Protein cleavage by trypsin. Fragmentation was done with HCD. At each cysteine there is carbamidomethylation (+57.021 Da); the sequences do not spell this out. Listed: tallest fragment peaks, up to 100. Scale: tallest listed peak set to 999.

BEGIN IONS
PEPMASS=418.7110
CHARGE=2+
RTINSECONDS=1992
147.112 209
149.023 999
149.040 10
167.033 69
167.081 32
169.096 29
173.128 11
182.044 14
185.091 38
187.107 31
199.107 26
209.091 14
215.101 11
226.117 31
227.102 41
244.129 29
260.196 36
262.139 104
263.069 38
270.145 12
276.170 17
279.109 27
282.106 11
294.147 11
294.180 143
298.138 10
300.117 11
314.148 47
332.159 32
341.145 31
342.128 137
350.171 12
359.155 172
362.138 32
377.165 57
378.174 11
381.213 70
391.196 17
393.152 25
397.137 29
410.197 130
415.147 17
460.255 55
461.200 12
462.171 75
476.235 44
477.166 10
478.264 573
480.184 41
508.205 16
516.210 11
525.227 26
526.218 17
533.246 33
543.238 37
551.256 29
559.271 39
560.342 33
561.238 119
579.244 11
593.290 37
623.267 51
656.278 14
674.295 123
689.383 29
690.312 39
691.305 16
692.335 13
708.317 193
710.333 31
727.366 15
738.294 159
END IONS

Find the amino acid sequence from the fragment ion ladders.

For precursor m/z 418.7110 and charge 2+: neutral mass 835.407 Da.

y ions: C-terminus first, starting mass water plus a proton (19.018):
y1 147.112: +128.094 = K
y2 294.180: +147.068 = F
y3 381.213: +87.033 = S
y4 478.264: +97.051 = P
y5 593.290: +115.026 = D
y6 708.317: +115.027 = D
Whole peptide (MH+) minus the last y ion: 128.10 = K

b series read N-terminus first; origin at a proton (1.007):
b2 244.129: +243.122 = tentatively D + K, or R + S, order unknown
b3 359.155: +115.026 = D
b5 543.238: +184.083 = tentatively P + S, order unknown
b6 690.312: +147.074 = F
Mass difference, last b ion to MH+ minus H2O: 128.09 = K

Calculated mass 835.408 Da; matched peptide KDDPSFK.

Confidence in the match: 0.99
Peak annotations:
m/z 147.112: y1 +K
m/z 294.180: y2 +F
m/z 381.213: y3 +S
m/z 478.264: y4 +P
m/z 593.290: y5 +D
m/z 708.317: y6 +D
m/z 244.129: b2 +KD
m/z 359.155: b3 +D
m/z 543.238: b5 +PS
m/z 690.312: b6 +F
m/z 276.170: y2-H2O
m/z 460.255: y4-H2O
m/z 226.117: b2-H2O
m/z 227.102: b2-NH3
m/z 341.145: b3-H2O
m/z 342.128: b3-NH3
m/z 525.227: b5-H2O
m/z 410.197: parent-NH3(2+)
m/z 167.081: int. PS-H2O
m/z 185.091: int. PS
m/z 282.106: int. DPS-H2O
m/z 300.117: int. DPS
m/z 314.148: int. PSF-H2O
m/z 332.159: int. PSF
m/z 415.147: int. DDPS